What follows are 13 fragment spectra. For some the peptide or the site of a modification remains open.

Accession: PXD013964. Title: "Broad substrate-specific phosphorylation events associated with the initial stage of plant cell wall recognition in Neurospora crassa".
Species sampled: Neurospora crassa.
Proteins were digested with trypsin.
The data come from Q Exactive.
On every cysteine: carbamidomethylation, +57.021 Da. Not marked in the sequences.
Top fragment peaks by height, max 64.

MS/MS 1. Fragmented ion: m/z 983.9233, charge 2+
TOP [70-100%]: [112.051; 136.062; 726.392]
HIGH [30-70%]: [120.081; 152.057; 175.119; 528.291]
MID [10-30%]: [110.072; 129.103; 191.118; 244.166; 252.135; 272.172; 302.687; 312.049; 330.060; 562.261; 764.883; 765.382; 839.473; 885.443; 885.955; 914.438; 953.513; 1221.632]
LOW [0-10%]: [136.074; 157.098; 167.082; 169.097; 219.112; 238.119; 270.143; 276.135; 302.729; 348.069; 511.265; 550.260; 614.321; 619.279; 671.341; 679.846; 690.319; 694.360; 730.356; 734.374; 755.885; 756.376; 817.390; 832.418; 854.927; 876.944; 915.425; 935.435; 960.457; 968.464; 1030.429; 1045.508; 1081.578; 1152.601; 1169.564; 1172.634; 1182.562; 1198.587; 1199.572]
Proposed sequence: IEST[Phospho]HS[Phospho]AQNLPTPGAQR
Match confidence: possible
Could also be: IES[Phospho]THS[Phospho]AQNLPTPGAQR, possible
Positional isomers that this scan does not fully resolve.
Protein match: Phospholipid-transporting ATPase (NCU07443, Q7SF11)
Precursor neutral mass: 1965.832 Da
Fragment matches for the leading candidate: 175.119 = y1 | 528.291 = y5 | 726.392 = y7 | 839.473 = y8 | 953.513 = y9 | 1081.578 = y10 | 1152.601 = y11 | 511.265 = y5-NH3 | 1221.632 = y12-H3PO4 | 679.846 = y13-H3PO4++ | 550.260 = b5-H3PO4 | 110.072 = Imm-H

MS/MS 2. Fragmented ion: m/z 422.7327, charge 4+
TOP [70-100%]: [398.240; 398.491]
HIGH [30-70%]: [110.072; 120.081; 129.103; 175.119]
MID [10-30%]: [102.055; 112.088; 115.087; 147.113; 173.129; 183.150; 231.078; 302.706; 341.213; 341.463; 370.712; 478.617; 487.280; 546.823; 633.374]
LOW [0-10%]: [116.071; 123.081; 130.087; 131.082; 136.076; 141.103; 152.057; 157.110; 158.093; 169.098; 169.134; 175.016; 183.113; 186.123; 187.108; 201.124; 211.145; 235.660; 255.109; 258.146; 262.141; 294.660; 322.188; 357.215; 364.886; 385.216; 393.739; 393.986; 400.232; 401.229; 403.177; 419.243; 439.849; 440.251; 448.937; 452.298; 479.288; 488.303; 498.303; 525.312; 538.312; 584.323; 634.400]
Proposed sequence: LDRIPVRPAT[Phospho]ASRR
Match confidence: possible
Could also be: LDRIPVRPATAS[Phospho]RR, possible
Positional isomers that this scan does not fully resolve.
Protein match: Plasma membrane phosphatase required for sodium stress response (NCU08380, V5IR54)
Precursor neutral mass: 1686.902 Da
Fragment matches for the leading candidate: 175.119 = y1 | 487.280 = y12+++ | 385.216 = b3 | 498.303 = b4 | 157.110 = y1-H2O | 158.093 = y1-NH3 | 401.229 = y3-NH3 | 322.188 = y6-H3PO4++ | 370.712 = y7-H3PO4++ | 546.823 = y10-H3PO4++ | 201.124 = a2 | 398.240 = p-H3PO4++++ | 112.088 = Imm-R-NH3 | 398.491 = p-H3PO4++++ 13C

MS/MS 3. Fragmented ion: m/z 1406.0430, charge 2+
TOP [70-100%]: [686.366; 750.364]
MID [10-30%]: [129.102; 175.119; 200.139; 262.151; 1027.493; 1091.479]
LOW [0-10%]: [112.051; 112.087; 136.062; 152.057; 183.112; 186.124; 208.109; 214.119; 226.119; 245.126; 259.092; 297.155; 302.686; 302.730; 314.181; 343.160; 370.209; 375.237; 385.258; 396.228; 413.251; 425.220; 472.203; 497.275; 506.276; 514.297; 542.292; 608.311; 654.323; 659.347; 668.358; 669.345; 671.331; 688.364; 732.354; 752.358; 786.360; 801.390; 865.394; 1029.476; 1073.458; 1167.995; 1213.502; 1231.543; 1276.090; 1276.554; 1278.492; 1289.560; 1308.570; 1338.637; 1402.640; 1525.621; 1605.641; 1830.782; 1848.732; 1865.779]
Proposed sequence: AKNVEEDNES[Phospho]DLS[Phospho]EPEDPM[Oxidation]MLSR
Match confidence: probable
Chemical formula: C106H173N29O52P2S2
Protein match: Zuotin (NCU03009, Q1K934)
Precursor neutral mass: 2810.071 Da
Fragment matches: 175.119 = y1 | 262.151 = y2 | 375.237 = y3 | 506.276 = y4 | 750.364 = y6 | 865.394 = y7 | 1091.479 = y9 | 200.139 = b2 | 314.181 = b3 | 413.251 = b4 | 542.292 = b5 | 671.331 = b6 | 786.360 = b7 | 245.126 = y2-NH3 | 686.366 = y6-CH4SO | 732.354 = y6-H2O | 801.390 = y7-CH4SO | 1027.493 = y9-CH4SO | 1289.560 = y11-H3PO4 | 1402.640 = y12-H3PO4 | 183.112 = b2-NH3 | 297.155 = b3-NH3 | 396.228 = b4-NH3 | 1213.502 = b11-H3PO4 | 1848.732 = b16-H3PO4 | 385.258 = a4 | 514.297 = a5 | 186.124 = NV-CO internal | 214.119 = NV internal | 259.092 = EE internal | 343.160 = NVE internal | 472.203 = NVEE internal | 112.087 = Imm-R-NH3

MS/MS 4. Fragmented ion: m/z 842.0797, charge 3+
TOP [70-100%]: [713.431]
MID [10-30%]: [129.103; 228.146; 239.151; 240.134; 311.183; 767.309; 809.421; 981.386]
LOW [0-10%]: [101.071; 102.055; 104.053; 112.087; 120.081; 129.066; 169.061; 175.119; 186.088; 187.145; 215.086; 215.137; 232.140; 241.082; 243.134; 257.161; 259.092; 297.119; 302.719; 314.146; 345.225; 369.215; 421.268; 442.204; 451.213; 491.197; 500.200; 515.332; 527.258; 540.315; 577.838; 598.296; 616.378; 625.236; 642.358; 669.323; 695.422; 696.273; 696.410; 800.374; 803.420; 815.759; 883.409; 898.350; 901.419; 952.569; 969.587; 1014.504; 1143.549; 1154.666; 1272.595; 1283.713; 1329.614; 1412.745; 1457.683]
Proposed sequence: RAT[Phospho]TDAAMTLEEGQQKPTGILGR
Match confidence: likely
Could also be: RATT[Phospho]DAAMTLEEGQQKPTGILGR, unlikely
Positional isomers that this scan does not fully resolve.
Protein match: Pal1-domain-containing protein (NCU00687, Q7SHW7)
Precursor neutral mass: 2523.217 Da
Fragment matches for the leading candidate: 175.119 = y1 | 232.140 = y2 | 345.225 = y3 | 515.332 = y5 | 616.378 = y6 | 713.431 = y7 | 421.268 = y8++ | 969.587 = y9 | 1154.666 = y11 | 577.838 = y11++ | 1283.713 = y12 | 642.358 = y12++ | 1412.745 = y13 | 228.146 = b2 | 625.236 = b5 | 696.273 = b6 | 767.309 = b7 | 898.350 = b8 | 500.200 = b9++ | 695.422 = y7-H2O | 696.410 = y7-NH3 | 540.315 = y10-H2O++ | 311.183 = b3-H3PO4 | 527.258 = b5-H3PO4 | 598.296 = b6-H3PO4 | 800.374 = b8-H3PO4 | 901.419 = b9-H3PO4 | 981.386 = b9-H2O | 451.213 = b9-H3PO4++ | 491.197 = b9-H2O++ | 1014.504 = b10-H3PO4 | 1143.549 = b11-H3PO4 | 1272.595 = b12-H3PO4 | 1329.614 = b13-H3PO4 | 1457.683 = b14-H3PO4 | 809.421 = p-H3PO4+++ | 186.088 = GQ internal | 241.082 = EE-H2O internal | 243.134 = LE internal | 257.161 = QK internal | 259.092 = EE internal | 314.146 = GQQ internal | 369.215 = PTGI internal | 101.071 = Imm-Q | 102.055 = Imm-E | 104.053 = Imm-M | 112.087 = Imm-R-NH3

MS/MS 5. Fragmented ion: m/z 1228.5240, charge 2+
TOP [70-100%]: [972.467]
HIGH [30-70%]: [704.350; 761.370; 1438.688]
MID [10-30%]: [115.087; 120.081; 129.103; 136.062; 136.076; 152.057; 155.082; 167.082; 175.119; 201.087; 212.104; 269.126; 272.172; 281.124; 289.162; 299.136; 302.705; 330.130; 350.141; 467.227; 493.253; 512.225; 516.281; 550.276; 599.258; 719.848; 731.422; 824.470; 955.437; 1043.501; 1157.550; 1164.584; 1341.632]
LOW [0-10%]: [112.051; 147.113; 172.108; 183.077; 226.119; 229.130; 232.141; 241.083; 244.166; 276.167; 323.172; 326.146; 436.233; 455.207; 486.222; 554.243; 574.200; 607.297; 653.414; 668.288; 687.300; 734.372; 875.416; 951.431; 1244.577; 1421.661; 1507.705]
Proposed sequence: GFGGPGGSSFS[Phospho]PPSNAPNGPGGGFGGR
Match confidence: likely
Could also be: GFGGPGGS[Phospho]SFSPPSNAPNGPGGGFGGR, unlikely; GFGGPGGSS[Phospho]FSPPSNAPNGPGGGFGGR, unlikely
Positional isomers that this scan does not fully resolve.
Protein match: RRM domain-containing protein (NCU07548, Q7S301)
Precursor neutral mass: 2455.033 Da
Fragment matches for the leading candidate: 175.119 = y1 | 232.141 = y2 | 289.162 = y3 | 436.233 = y4 | 493.253 = y5 | 550.276 = y6 | 607.297 = y7 | 704.350 = y8 | 761.370 = y9 | 875.416 = y10 | 972.467 = y11 | 1043.501 = y12 | 1157.550 = y13 | 1244.577 = y14 | 1341.632 = y15 | 1438.688 = y16 | 719.848 = y16++ | 955.437 = y11-NH3 | 1421.661 = y16-NH3 | 1507.705 = y17-H3PO4 | 455.207 = b6-H2O | 512.225 = b7-H2O | 599.258 = b8-H2O | 155.082 = GP internal | 212.104 = PN internal | 269.126 = PNG internal | 281.124 = PSN-H2O internal | 299.136 = PSN internal | 326.146 = NGPG internal | 467.227 = PPSNA internal | 120.081 = Imm-F

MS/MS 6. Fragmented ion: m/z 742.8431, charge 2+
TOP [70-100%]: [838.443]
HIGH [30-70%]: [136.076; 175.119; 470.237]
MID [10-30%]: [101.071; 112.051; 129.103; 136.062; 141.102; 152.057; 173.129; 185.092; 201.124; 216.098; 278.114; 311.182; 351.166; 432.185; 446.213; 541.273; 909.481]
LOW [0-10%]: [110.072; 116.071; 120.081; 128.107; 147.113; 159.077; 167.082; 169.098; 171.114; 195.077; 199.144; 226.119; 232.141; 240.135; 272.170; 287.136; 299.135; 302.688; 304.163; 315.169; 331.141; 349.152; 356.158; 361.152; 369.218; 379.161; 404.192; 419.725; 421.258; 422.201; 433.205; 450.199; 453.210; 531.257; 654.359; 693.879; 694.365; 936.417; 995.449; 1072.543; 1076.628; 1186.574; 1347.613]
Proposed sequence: VTGGYAPSIAPS[Phospho]ER
Match confidence: confident
Chemical formula: C61H98N17O24P
Protein match: Uncharacterized protein (NCU09370, V5IQW5)
Precursor neutral mass: 1483.672 Da
Fragment matches: 175.119 = y1 | 304.163 = y2 | 936.417 = y8 | 201.124 = b2 | 315.169 = b4 | 287.136 = y2-NH3 | 470.237 = y4-H3PO4 | 541.273 = y5-H3PO4 | 654.359 = y6-H3PO4 | 838.443 = y8-H3PO4 | 419.725 = y8-H3PO4++ | 909.481 = y9-H3PO4 | 1072.543 = y10-H3PO4 | 1186.574 = y12-H3PO4 | 240.135 = b3-H2O | 531.257 = b6-H2O | 173.129 = a2 | 141.102 = AP-CO internal | 159.077 = TG internal | 167.082 = PS-H2O internal | 169.098 = AP internal | 185.092 = PS internal | 216.098 = TGG internal | 278.114 = GGY internal | 349.152 = GGYA internal | 379.161 = TGGY internal | 136.076 = Imm-Y

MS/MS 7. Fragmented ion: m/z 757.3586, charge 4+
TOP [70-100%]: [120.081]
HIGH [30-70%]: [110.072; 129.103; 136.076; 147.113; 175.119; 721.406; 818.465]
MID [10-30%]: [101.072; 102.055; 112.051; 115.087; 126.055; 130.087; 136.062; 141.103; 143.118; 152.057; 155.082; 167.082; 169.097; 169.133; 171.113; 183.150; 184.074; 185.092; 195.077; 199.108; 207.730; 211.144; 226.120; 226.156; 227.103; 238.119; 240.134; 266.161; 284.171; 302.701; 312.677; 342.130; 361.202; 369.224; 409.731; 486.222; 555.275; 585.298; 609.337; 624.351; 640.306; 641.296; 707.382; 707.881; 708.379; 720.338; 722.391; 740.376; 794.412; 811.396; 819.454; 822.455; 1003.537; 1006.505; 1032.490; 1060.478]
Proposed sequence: HRDSASSFTAPS[Phospho]PPTAASFVNPPPPSPAR
Match confidence: unlikely
Could also be: HRDSASSFTAPSPPTAAS[Phospho]FVNPPPPSPAR, unlikely; HRDS[Phospho]ASSFTAPSPPTAASFVNPPPPSPAR, unlikely; HRDSASS[Phospho]FTAPSPPTAASFVNPPPPSPAR, unlikely
Positional isomers that this scan does not fully resolve.
Precursor neutral mass: 3025.405 Da
Fragment matches for the leading candidate: 175.119 = y1 | 624.351 = y6 | 312.677 = y6++ | 721.406 = y7 | 361.202 = y7++ | 818.465 = y8 | 409.731 = y8++ | 1060.478 = b10 | 794.412 = y16-H2O++ | 486.222 = b9-H2O++ | 1032.490 = a10 | 110.072 = Imm-H | 120.081 = Imm-F

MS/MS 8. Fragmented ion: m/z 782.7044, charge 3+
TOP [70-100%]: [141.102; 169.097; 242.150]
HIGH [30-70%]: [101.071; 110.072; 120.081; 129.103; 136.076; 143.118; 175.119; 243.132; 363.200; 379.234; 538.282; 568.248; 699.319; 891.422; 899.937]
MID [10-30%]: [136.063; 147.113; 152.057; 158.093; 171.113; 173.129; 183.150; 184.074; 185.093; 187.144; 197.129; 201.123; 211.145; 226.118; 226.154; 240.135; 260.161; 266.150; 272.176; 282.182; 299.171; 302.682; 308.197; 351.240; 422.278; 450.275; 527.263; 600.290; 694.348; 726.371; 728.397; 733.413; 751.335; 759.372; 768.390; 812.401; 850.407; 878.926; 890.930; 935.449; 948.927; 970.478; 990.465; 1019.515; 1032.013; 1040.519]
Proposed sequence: APPLAPPGSGRPSTRQS[Phospho]MDTSR
Match confidence: unlikely
Could also be: APPLAPPGSGRPS[Phospho]TRQSMDTSR, unlikely; APPLAPPGSGRPST[Phospho]RQSMDTSR, unlikely; APPLAPPGS[Phospho]GRPSTRQSMDTSR, unlikely
Positional isomers that this scan does not fully resolve.
Protein match: SH3 domain-containing protein (NCU07012, Q7S8D4)
Precursor neutral mass: 2345.091 Da
Fragment matches for the leading candidate: 175.119 = y1 | 363.200 = y3 | 751.335 = y12++ | 948.927 = y17++ | 169.097 = b2 | 266.150 = b3 | 379.234 = b4 | 450.275 = b5 | 158.093 = y1-NH3 | 899.937 = y17-H3PO4++ | 935.449 = y18-H3PO4++ | 1040.519 = y20-H3PO4++ | 141.102 = a2 | 351.240 = a4 | 422.278 = a5 | 282.182 = PLA internal | 308.197 = PPL internal | 101.071 = Imm-Q

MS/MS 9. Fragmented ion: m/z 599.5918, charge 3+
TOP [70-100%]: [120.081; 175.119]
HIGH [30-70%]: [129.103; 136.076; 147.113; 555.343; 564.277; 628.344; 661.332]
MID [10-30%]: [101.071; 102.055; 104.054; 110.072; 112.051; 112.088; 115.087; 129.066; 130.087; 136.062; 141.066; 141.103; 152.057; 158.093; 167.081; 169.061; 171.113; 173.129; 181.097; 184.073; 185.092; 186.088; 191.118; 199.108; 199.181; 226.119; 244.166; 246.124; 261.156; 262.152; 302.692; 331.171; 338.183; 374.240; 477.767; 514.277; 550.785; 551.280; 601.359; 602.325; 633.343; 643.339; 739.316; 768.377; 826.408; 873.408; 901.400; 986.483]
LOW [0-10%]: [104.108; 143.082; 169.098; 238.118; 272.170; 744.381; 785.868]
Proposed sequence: FAGHQSEPTT[Phospho]PPEYR
Match confidence: possible
Could also be: FAGHQS[Phospho]EPTTPPEYR, unlikely; FAGHQSEPT[Phospho]TPPEYR, unlikely
Positional isomers that this scan does not fully resolve.
Protein match: PUM-HD domain-containing protein (NCU16560, V5IR29)
Precursor neutral mass: 1795.754 Da
Fragment matches for the leading candidate: 175.119 = y1 | 338.183 = y2 | 564.277 = y4 | 661.332 = y5 | 331.171 = y5++ | 158.093 = y1-NH3 | 739.316 = b7-H2O | 191.118 = a2 | 101.071 = Imm-Q | 102.055 = Imm-E | 110.072 = Imm-H | 112.088 = Imm-R-NH3 | 120.081 = Imm-F | 136.076 = Imm-Y

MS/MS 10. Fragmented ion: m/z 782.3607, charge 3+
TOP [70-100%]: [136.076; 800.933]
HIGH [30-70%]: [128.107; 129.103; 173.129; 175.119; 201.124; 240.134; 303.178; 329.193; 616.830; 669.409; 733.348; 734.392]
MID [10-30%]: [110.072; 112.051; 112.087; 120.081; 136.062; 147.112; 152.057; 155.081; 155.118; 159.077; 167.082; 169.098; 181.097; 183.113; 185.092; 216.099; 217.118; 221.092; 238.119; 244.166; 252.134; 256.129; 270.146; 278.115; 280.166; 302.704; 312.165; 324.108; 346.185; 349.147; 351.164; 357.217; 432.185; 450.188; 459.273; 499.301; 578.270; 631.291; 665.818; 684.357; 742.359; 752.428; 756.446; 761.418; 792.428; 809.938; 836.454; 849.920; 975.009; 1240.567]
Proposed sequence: VTGGYAPSIAPS[Phospho]ERS[Phospho]NVGLPGR
Match confidence: likely
Could also be: VTGGY[Phospho]APSIAPSERS[Phospho]NVGLPGR, unlikely; VTGGY[Phospho]APSIAPS[Phospho]ERSNVGLPGR, unlikely
Positional isomers that this scan does not fully resolve.
Precursor neutral mass: 2344.060 Da
Fragment matches for the leading candidate: 175.119 = y1 | 329.193 = y3 | 499.301 = y5 | 201.124 = b2 | 733.348 = b8 | 312.165 = y3-NH3 | 665.818 = y12-H3PO4++ | 849.920 = y16-H3PO4++ | 183.113 = b2-H2O | 240.134 = b3-H2O | 173.129 = a2 | 216.099 = TGG internal | 238.119 = APS-H2O internal | 256.129 = APS internal | 278.115 = GGY internal | 112.087 = Imm-R-NH3 | 136.076 = Imm-Y

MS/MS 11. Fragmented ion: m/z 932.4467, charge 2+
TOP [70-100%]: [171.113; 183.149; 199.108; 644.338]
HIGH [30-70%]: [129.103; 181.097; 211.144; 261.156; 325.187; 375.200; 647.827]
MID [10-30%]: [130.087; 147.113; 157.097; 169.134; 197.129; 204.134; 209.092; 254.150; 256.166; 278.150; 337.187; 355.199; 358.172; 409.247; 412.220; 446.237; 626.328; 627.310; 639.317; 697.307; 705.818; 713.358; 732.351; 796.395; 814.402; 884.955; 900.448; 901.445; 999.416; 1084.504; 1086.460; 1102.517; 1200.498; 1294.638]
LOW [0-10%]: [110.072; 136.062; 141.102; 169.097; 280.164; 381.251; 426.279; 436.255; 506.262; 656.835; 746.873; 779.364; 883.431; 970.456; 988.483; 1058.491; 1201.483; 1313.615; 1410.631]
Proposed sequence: VGVPTPINSSTS[Phospho]PTANGGK
Match confidence: probable
Chemical formula: C75H127N22O31P
Protein match: Protein phosphatase PP2A regulatory subunit B (rgb-1, V5IPN6)
Precursor neutral mass: 1862.879 Da
Fragment matches: 147.113 = y1 | 204.134 = y2 | 261.156 = y3 | 375.200 = y4 | 446.237 = y5 | 644.338 = y7 | 999.416 = y10 | 1200.498 = y12 | 1410.631 = y14 | 705.818 = y14++ | 157.097 = b2 | 256.166 = b3 | 130.087 = y1-NH3 | 358.172 = y4-NH3 | 626.328 = y7-H2O | 627.310 = y7-NH3 | 713.358 = y8-H3PO4 | 814.402 = y9-H3PO4 | 901.445 = y10-H3PO4 | 1102.517 = y12-H3PO4 | 656.835 = y14-H3PO4++ | 697.307 = y14-NH3++ | 436.255 = b5-H2O | 129.103 = a2 | 169.134 = VP-CO internal | 171.113 = PT-CO internal | 181.097 = PT-H2O internal | 183.149 = PI-CO internal | 197.129 = VP internal | 199.108 = PT internal | 211.144 = PI internal | 254.150 = GVP internal | 325.187 = PIN internal | 355.199 = GVPT internal | 409.247 = PTPI internal | 412.220 = PINS internal

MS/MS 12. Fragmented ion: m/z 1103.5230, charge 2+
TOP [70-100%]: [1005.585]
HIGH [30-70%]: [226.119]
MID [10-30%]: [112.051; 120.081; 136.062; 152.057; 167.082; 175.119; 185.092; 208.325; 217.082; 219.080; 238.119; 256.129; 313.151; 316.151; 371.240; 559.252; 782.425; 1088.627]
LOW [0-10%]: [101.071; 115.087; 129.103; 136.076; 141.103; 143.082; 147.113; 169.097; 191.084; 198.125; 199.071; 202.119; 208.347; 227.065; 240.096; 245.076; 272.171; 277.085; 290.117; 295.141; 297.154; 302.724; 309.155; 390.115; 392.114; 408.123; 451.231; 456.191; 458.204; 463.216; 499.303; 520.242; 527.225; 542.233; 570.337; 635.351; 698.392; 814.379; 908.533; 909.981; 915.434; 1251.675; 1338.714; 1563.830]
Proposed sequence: SMAPSAPQSYT[Phospho]PPIQAQPVR
Match confidence: confident
Chemical formula: C93H149N26O32PS
Protein match: SANT domain-containing protein (NCU10346, V5IN25)
Precursor neutral mass: 2205.031 Da
Fragment matches: 175.119 = y1 | 371.240 = y3 | 499.303 = y4 | 570.337 = y5 | 698.392 = y6 | 908.533 = y8 | 1005.585 = y9 | 219.080 = b2 | 290.117 = b3 | 1088.627 = y10-H3PO4 | 1251.675 = y11-H3PO4 | 1338.714 = y12-H3PO4 | 1563.830 = y14-H3PO4 | 782.425 = y14-H3PO4++ | 909.981 = y17-H3PO4++ | 456.191 = b5-H2O | 527.225 = b6-H2O | 191.084 = a2 | 141.103 = AP-CO internal | 167.082 = PS-H2O internal | 169.097 = AP internal | 185.092 = PS internal | 198.125 = PQ-CO internal | 226.119 = PQ internal | 238.119 = APS-H2O internal | 256.129 = APS internal | 295.141 = PQS-H2O internal | 297.154 = APQ internal | 313.151 = PQS internal | 635.351 = PPIQAQ internal | 101.071 = Imm-Q | 136.076 = Imm-Y

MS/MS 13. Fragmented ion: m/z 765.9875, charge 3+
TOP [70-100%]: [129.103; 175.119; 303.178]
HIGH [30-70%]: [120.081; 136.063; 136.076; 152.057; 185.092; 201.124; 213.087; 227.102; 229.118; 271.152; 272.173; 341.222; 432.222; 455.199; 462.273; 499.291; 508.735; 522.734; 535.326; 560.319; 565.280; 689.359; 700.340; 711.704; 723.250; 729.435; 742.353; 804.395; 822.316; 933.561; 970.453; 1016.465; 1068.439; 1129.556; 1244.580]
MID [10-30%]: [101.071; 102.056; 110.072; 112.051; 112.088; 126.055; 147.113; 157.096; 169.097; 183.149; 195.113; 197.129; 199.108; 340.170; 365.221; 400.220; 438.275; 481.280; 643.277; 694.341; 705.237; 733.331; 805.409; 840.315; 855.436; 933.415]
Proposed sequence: DSRRSSSQS[Phospho]S[Phospho]DDVPPPPPPK
Match confidence: unlikely
Could also be: DSRRSSS[Phospho]QS[Phospho]SDDVPPPPPPK, unlikely; DSRRSSS[Phospho]QSS[Phospho]DDVPPPPPPK, unlikely; DSRRSS[Phospho]S[Phospho]QSSDDVPPPPPPK, unlikely
Positional isomers that this scan does not fully resolve.
Precursor neutral mass: 2294.941 Da
Fragment matches for the leading candidate: 147.113 = y1 | 341.222 = y3 | 438.275 = y4 | 535.326 = y5 | 729.435 = y7 | 365.221 = y7++ | 129.103 = y1-H2O | 733.331 = p-H3PO4+++ | 101.071 = Imm-Q | 112.088 = Imm-R-NH3